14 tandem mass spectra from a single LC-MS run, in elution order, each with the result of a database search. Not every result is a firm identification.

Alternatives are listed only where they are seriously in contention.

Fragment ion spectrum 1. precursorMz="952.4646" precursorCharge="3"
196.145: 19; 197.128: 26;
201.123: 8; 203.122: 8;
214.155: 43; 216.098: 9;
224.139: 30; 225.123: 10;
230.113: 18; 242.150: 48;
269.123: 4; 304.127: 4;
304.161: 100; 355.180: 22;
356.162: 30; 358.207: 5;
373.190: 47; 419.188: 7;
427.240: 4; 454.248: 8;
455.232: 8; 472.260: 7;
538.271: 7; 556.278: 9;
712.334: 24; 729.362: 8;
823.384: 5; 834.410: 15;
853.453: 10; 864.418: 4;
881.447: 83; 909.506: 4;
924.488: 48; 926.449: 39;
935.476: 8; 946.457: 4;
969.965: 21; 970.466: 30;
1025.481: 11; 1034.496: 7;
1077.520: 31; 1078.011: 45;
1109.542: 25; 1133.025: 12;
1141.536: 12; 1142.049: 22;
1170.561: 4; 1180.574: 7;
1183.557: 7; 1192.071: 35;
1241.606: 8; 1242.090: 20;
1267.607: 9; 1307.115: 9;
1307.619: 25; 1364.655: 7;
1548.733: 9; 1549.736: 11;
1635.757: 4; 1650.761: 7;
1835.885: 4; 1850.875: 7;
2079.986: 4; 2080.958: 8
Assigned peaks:
304.161	y2
419.188	y3
729.362	y6
834.410	y17 2+
926.449	y19 2+
969.965	y20 2+
1077.520	y22 2+
1141.536	y23 2+
1192.071	y24 2+
1241.606	y25 2+
1307.115	y26 2+
242.150	b2
373.190	b3
472.260	b4
712.334	y6-NH3
1109.542	y10-NH3
1180.574	y11-NH3
1650.761	y17-NH3
1025.481	y21-NH3 2+
1133.025	y23-NH3 2+
1183.557	y24-NH3 2+
224.139	b2-H2O
225.123	b2-NH3
355.180	b3-H2O
356.162	b3-NH3
454.248	b4-H2O
455.232	b4-NH3
556.278	b5-NH3
1267.607	b12-NH3
214.155	a2
946.457	precursor-NH3 3+
201.123	VT internal
216.098	QS internal
230.113	TQ internal
970.466	y20 2+ M+1
1307.619	y26 2+ M+1
Peptide: QLMVTQSQSPSPSAGASAPTAQPGRDER picked at isotope +1, 0.90
Modifications: none
Species: Leishmania mexicana

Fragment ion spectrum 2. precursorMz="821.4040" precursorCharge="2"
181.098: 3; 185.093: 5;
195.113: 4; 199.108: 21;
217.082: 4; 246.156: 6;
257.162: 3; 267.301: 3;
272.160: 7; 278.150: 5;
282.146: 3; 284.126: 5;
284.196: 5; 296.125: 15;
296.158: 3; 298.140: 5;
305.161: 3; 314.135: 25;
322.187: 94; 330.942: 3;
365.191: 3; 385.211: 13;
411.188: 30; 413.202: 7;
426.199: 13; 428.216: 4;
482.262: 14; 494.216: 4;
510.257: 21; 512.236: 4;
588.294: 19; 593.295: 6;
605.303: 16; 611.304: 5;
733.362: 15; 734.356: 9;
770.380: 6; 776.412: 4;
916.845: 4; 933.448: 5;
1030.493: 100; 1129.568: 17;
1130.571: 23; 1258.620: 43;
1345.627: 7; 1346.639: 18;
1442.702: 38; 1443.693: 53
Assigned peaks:
322.187	y2
605.303	y5
733.362	y6
933.448	y8
1030.493	y9
1129.568	y10
1258.620	y11
1345.627	y12
1442.702	y13
770.380	y14 2+
199.108	b2
296.158	b3
512.236	b5
611.304	b6
305.161	y2-NH3
181.098	b2-H2O
278.150	b3-H2O
494.216	b5-H2O
593.295	b6-H2O
185.093	PS internal
195.113	PP internal
217.082	SE internal
282.146	PPS internal
284.126	PAD internal
296.125	PSE-H2O internal
298.140	PAE internal
314.135	PSE internal
411.188	PPSE internal
413.202	PSEV internal
426.199	PAEQ internal
510.257	PPSEV internal
1130.571	y10 M+1
1346.639	y12 M+1
1443.693	y13 M+1
Peptide: TPPSEVPAEQPADFR picked at isotope +1, 0.99
Modifications: none
Species: Leishmania mexicana

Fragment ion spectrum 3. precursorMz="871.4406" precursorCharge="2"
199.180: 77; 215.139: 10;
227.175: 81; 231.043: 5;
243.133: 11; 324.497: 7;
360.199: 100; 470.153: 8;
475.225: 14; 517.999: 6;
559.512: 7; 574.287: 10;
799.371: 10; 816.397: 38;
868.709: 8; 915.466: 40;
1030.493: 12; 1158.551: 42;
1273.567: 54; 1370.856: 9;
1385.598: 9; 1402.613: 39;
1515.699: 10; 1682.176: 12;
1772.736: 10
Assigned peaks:
360.199	y4
475.225	y5
574.287	y6
816.397	y8
915.466	y9
1030.493	y10
1158.551	y12
1273.567	y13
1402.613	y14
1515.699	y15
227.175	b2
799.371	y8-NH3
1385.598	y14-NH3
199.180	a2
215.139	IE-CO internal
243.133	IE internal
Peptide: ILIEN[Deamidated]GADVNQVDGAGR, 0.99
Modifications: deamidation on N5
Error: +1.4 ppm
Species: Leishmania mexicana

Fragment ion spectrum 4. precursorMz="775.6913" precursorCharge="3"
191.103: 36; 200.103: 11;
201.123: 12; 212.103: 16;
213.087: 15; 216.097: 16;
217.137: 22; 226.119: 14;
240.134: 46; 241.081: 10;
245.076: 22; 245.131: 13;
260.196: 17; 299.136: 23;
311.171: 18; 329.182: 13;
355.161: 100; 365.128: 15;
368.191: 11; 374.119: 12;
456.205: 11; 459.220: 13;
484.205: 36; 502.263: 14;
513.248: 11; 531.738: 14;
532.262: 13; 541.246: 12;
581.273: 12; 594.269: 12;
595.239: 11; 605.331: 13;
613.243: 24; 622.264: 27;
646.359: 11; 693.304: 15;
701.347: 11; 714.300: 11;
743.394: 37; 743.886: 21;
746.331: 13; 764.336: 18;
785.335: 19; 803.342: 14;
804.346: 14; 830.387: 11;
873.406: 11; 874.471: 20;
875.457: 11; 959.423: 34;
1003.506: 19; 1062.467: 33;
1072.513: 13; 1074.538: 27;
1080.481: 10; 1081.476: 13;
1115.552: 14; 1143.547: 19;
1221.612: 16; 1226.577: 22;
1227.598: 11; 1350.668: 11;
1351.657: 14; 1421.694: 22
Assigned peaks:
191.103	y2
803.342	y8
365.128	b3
622.264	b6
693.304	b7
764.336	b8
1080.481	b11
785.335	y8-H2O
746.331	b8-H2O
1062.467	b11-H2O
594.269	a6
804.346	y8 M+1
1081.476	b11 M+1
Peptide: FGC[Carbamidomethyl]TGVAASQTVAAAGAPAADEETA picked at isotope +2, 0.90
Modifications: carbamidomethylation on C3
Species: Leishmania mexicana

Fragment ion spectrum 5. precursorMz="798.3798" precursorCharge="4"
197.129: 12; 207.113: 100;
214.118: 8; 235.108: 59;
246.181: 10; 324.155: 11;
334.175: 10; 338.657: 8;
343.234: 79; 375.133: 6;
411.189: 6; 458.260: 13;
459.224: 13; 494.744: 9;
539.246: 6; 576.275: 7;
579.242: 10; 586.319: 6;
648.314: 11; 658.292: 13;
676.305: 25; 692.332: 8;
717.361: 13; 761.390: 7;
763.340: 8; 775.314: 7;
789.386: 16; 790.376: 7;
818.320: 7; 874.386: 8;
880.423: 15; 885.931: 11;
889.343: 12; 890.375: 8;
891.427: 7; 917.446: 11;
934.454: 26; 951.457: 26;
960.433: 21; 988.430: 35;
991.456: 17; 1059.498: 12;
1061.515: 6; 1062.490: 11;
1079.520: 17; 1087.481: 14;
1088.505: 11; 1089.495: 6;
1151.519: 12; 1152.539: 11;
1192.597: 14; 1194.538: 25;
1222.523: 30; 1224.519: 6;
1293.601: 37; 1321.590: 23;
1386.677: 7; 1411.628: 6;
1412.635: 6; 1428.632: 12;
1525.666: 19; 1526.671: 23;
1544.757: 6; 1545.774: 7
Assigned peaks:
246.181	y2
343.234	y3
458.260	y4
586.319	y5
717.361	y6
880.423	y7
951.457	y8
1079.520	y9
1192.597	y10
1386.677	y12
1544.757	y14
885.931	y16 2+
934.454	y17 2+
235.108	b2
334.175	b3
991.456	b10
1222.523	b12
1321.590	b13
1061.515	y9-H2O
1062.490	y9-NH3
207.113	a2
1194.538	a12
1293.601	a13
197.129	VP internal
214.118	VN internal
324.155	PPE internal
375.133	MQD internal
411.189	PPES internal
539.246	PPESAG internal
Peptide: SFVNSAGRGDC[Carbamidomethyl]AVPPESAGHLQAYMQDPVK picked at isotope +2, 0.99
Modifications: carbamidomethylation on C11
Species: Leishmania mexicana

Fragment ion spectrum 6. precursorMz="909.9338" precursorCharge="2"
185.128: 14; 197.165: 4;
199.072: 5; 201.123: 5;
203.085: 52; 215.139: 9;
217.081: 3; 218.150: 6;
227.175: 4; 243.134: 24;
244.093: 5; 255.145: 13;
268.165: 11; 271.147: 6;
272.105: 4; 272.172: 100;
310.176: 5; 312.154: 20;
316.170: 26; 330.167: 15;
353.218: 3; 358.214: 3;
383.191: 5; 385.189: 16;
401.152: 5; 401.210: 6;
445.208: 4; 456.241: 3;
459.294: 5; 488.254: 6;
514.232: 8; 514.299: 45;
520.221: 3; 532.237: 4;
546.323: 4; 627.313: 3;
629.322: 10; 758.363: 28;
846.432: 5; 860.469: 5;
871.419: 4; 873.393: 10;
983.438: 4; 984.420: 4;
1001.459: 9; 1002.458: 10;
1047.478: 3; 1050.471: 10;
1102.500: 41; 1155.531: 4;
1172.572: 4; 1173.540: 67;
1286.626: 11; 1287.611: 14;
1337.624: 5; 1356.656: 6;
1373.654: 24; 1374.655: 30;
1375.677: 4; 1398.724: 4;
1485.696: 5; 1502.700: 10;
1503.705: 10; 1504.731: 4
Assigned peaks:
272.172	y2
401.210	y3
514.299	y4
629.322	y5
758.363	y6
873.393	y7
1001.459	y8
1102.500	y9
1173.540	y10
1286.626	y11
1373.654	y12
1502.700	y13
203.085	b2
316.170	b3
445.208	b4
532.237	b5
255.145	y2-NH3
983.438	y8-H2O
984.420	y8-NH3
1155.531	y10-H2O
514.232	b5-H2O
627.313	b6-H2O
185.128	AL internal
199.072	ES-H2O internal
201.123	SI internal
215.139	LE-CO internal
217.081	ES internal
243.134	LE internal
244.093	QD internal
312.154	LES-H2O internal
330.167	LES internal
1002.458	y8 M+1
1374.655	y12 M+1
1503.705	y13 M+1
Peptide: MALESIATQDEDLEPR picked at isotope +1, 0.99
Modifications: none
Species: Leishmania mexicana

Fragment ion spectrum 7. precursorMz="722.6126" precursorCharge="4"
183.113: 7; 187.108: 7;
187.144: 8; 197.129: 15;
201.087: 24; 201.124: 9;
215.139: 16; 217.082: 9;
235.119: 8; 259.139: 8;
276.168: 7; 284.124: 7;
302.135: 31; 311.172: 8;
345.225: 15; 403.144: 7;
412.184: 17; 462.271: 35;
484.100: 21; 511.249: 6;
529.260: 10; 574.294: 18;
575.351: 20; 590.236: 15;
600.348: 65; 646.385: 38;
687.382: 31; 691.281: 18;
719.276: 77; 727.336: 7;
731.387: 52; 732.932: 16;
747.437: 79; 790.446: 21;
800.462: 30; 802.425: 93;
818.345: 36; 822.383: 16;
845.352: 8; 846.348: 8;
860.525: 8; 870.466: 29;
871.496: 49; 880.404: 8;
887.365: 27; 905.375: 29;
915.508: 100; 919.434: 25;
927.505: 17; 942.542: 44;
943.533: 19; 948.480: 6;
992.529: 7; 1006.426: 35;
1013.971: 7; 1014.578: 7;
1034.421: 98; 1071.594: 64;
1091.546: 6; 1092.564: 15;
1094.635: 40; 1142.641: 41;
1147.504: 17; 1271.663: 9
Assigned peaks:
276.168	y2
462.271	y4
575.351	y5
646.385	y6
747.437	y7
860.525	y8
1094.635	y10
732.932	y13 2+
790.446	y14 2+
870.466	y15 2+
590.236	b5
719.276	b6
818.345	b7
905.375	b8
1034.421	b9
1147.504	b10
1013.971	b17 2+
259.139	y2-NH3
887.365	b8-H2O
691.281	a6
1006.426	a9
Peptide: C[Carbamidomethyl]GTRDEVSELC[Carbamidomethyl]DTLRPHITAISVTR picked at isotope +1, 0.99
Modifications: carbamidomethylation on C1 and carbamidomethylation on C11
Species: Leishmania mexicana

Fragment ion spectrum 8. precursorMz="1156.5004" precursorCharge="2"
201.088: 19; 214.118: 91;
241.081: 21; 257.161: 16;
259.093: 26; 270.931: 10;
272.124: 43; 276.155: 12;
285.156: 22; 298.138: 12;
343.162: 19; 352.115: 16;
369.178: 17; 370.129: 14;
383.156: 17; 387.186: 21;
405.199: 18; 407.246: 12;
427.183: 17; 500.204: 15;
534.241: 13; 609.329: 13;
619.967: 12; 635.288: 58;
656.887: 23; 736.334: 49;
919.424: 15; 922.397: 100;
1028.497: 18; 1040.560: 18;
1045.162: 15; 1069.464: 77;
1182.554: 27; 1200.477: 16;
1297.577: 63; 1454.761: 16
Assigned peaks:
276.155	y2
405.199	y3
534.241	y4
635.288	y5
736.334	y6
922.397	y8
1069.464	y9
1182.554	y10
1297.577	y11
214.118	b3
285.156	b4
387.186	y3-H2O
257.161	a4
201.088	AE internal
241.081	EE-H2O internal
259.093	EE internal
272.124	AAE internal
343.162	AAAE internal
Peptide: AAAAEEEDDIDLFGETTEEEK, 0.99
Modifications: none
Error: -0.0 ppm

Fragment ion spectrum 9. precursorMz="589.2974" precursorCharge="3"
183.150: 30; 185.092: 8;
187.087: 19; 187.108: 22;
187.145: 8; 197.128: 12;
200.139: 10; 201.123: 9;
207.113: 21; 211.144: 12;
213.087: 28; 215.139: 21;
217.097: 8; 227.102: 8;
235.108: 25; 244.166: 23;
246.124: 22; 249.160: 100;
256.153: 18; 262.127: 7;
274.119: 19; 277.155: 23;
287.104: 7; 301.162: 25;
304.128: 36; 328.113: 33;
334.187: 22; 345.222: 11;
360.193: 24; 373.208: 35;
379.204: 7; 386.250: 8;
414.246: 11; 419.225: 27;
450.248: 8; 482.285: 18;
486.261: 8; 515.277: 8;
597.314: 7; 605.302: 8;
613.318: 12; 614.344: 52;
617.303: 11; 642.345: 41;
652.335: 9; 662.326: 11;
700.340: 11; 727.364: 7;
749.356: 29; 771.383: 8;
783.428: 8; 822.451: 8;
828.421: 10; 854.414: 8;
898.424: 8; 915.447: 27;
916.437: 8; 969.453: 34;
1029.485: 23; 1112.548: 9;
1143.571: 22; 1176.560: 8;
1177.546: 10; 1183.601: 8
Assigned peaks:
373.208	y3
187.108	y3 2+
515.277	y5
652.335	y6
822.451	y8
1143.571	y11
277.155	b2
1112.548	b10
700.340	y13-NH3 2+
249.160	a2
Peptide: LYASWSSFGLHAAPEK picked at isotope +2, 0.50

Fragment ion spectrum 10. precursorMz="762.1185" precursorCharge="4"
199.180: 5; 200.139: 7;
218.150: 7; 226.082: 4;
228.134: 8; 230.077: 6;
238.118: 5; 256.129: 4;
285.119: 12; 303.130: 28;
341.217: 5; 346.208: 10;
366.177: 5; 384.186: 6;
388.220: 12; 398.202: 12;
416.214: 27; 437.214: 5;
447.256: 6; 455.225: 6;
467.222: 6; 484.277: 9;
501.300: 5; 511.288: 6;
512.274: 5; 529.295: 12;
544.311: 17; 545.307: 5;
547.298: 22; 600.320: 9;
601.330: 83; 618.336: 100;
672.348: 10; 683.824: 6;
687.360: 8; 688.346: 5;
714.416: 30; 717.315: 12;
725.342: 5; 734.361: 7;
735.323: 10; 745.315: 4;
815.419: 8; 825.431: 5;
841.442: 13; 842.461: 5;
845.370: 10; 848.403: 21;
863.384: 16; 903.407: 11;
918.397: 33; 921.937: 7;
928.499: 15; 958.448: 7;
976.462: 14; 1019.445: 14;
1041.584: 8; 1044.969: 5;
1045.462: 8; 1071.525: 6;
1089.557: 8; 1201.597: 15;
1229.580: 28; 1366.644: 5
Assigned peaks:
218.150	y2
346.208	y4
447.256	y5
544.311	y6
601.330	y7
714.416	y8
918.397	b8
1019.445	b9
1229.580	b11
1366.644	b12
683.824	b12 2+
848.403	b15 2+
921.937	b16 2+
1044.969	b18 2+
200.139	y2-H2O
725.342	b13-H2O 2+
238.118	GPT-H2O internal
256.129	GPT internal
398.202	PTGAA internal
467.222	HTID internal
1045.462	b18 2+ M+1
Peptide: ALMDRESDTPIHTIDFMDNQLGPTGAAK picked at isotope +1, 0.98
Modifications: none
Species: Leishmania mexicana

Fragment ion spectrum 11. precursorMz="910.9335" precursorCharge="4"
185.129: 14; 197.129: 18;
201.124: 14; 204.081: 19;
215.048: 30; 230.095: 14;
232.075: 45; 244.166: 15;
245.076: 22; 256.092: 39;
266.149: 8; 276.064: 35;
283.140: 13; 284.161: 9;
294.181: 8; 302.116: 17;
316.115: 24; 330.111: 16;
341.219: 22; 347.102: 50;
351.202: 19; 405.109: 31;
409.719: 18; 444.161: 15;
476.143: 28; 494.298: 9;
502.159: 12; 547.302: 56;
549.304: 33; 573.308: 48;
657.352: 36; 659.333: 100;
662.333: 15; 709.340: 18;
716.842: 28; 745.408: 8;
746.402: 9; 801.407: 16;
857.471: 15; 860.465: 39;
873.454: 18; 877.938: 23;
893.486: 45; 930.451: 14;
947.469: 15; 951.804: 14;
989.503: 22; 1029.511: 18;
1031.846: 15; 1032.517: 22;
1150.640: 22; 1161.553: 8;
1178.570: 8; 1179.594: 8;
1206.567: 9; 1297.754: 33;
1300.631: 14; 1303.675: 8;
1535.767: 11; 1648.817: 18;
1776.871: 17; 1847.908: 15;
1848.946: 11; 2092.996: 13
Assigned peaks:
547.302	y5
662.333	y6
409.719	y7 2+
947.469	y8
573.308	y10 2+
659.333	y12 2+
716.842	y13 2+
1031.846	y30 3+
232.075	b2
347.102	b3
476.143	b4
801.407	y7-NH3
930.451	y8-NH3
1029.511	y9-NH3
1300.631	y12-NH3
204.081	a2
316.115	DEA internal
405.109	C[Carbamidomethyl]DE internal
Peptide: AC[Carbamidomethyl]DEAGALTSTAPTRFELSSAAN[Deamidated]GDVVERDMLAGR picked at isotope +1, 0.90
Modifications: carbamidomethylation on C2 and deamidation on N23
Species: Leishmania mexicana

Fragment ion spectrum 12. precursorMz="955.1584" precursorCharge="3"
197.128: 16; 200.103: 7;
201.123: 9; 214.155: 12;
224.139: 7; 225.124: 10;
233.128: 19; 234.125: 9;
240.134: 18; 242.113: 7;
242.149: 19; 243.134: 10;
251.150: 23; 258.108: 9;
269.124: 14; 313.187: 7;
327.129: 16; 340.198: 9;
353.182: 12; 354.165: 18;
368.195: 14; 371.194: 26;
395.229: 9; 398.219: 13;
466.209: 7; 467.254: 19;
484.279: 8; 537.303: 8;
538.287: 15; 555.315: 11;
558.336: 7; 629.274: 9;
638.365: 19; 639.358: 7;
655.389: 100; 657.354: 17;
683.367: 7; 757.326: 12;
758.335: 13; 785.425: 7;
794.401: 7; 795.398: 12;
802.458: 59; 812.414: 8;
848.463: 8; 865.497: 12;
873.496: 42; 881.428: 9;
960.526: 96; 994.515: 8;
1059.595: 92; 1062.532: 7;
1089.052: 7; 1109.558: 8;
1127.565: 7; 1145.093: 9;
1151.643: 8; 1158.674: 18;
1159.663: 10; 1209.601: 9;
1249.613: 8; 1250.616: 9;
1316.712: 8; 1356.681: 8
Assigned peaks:
558.336	y5
655.389	y6
802.458	y7
873.496	y8
960.526	y9
1059.595	y10
1158.674	y11
242.149	b2
371.194	b3
484.279	b4
555.315	b5
683.367	b6
812.414	b7
1127.565	b10
638.365	y6-NH3
785.425	y7-NH3
224.139	b2-H2O
225.124	b2-NH3
353.182	b3-H2O
354.165	b3-NH3
467.254	b4-NH3
537.303	b5-H2O
538.287	b5-NH3
794.401	b7-H2O
994.515	b9-H2O
1109.558	b10-H2O
214.155	a2
200.103	AQ internal
201.123	SL internal
243.134	LE internal
258.108	QE internal
269.124	PGN internal
313.187	LAQ internal
368.195	PGNV internal
795.398	b7-H2O M+1
Peptide: QLELAQESLDSSSGTGTVVSAFPGNVIR picked at isotope +1, 0.99
Modifications: none
Species: Leishmania mexicana

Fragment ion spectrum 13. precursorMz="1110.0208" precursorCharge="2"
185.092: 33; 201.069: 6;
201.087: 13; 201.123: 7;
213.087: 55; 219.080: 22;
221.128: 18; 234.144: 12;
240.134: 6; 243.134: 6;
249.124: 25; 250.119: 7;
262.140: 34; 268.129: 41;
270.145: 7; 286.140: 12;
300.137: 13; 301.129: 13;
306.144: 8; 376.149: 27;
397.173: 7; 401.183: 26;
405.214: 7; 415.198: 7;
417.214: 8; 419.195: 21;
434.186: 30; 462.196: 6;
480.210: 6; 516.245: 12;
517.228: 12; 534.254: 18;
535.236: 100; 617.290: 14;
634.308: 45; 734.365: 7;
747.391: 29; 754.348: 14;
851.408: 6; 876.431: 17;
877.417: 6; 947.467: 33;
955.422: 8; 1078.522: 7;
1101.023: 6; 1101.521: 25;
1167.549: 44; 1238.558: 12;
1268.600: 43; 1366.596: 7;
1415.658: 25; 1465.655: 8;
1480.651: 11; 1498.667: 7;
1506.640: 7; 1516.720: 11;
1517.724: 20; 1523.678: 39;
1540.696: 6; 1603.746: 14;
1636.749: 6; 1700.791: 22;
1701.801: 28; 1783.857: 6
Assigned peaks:
262.140	y2
434.186	y4
535.236	y5
634.308	y6
747.391	y7
876.431	y8
947.467	y9
1167.549	y11
1268.600	y12
1415.658	y13
1516.720	y14
1603.746	y15
1700.791	y16
306.144	b3
517.228	y5-H2O
185.092	PS internal
201.087	AE internal
201.123	VT internal
213.087	PD internal
221.128	TF-CO internal
243.134	EL internal
249.124	TF internal
268.129	PST-H2O internal
286.140	PST internal
376.149	YPD internal
397.173	PDPS internal
534.254	PSTFT internal
1517.724	y14 M+1
1701.801	y16 M+1
Peptide: AAYPDPSTFTGYAELVTGDDK picked at isotope +1, 0.99
Modifications: none
Species: Leishmania mexicana

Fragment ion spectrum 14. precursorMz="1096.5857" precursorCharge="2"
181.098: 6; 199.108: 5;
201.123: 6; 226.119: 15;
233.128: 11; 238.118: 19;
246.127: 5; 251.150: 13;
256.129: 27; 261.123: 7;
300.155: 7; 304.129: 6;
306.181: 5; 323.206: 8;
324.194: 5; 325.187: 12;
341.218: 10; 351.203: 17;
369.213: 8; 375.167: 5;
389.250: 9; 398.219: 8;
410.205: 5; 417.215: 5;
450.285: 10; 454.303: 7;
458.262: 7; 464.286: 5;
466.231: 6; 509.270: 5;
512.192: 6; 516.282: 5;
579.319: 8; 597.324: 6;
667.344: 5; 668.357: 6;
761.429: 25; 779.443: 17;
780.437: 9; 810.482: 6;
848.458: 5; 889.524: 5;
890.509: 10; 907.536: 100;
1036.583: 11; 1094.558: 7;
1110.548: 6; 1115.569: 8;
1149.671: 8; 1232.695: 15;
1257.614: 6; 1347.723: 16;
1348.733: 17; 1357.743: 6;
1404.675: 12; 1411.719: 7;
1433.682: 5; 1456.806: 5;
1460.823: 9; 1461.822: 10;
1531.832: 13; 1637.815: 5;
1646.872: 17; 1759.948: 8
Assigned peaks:
458.262	y4
810.482	y7
907.536	y8
1036.583	y9
1149.671	y10
1411.719	y12
256.129	b3
369.213	b4
597.324	b6
668.357	b7
889.524	y8-H2O
890.509	y8-NH3
1232.695	y11-CH4SO
1347.723	y12-CH4SO
1646.872	y15-CH4SO
1759.948	y16-CH4SO
238.118	b3-H2O
351.203	b4-H2O
464.286	b5-H2O
579.319	b6-H2O
341.218	a4
300.155	LDA internal
450.285	PPVR internal
1348.733	y12-CH4SO M+1
Peptide: GPTLLDALDM[Oxidation]LEPPVRPVDK, 0.99
Modifications: oxidation on M10
Error: +0.5 ppm

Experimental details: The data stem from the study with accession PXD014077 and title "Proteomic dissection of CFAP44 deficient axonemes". This one is from Leishmania mexicana MHOM/GT/2001/U1103. Experimental condition: strain: MHOM/GT/2001/U1103 Cas9 T7; material: flagellar skeletons (axonemes) of promastigotes; genotype: parental (Cas9 T7); extract: detergent- and salt-insoluble flagellar skeleton fraction. Digestion enzyme: trypsin. MS2 spectra: HCD, acquired on Q Exactive.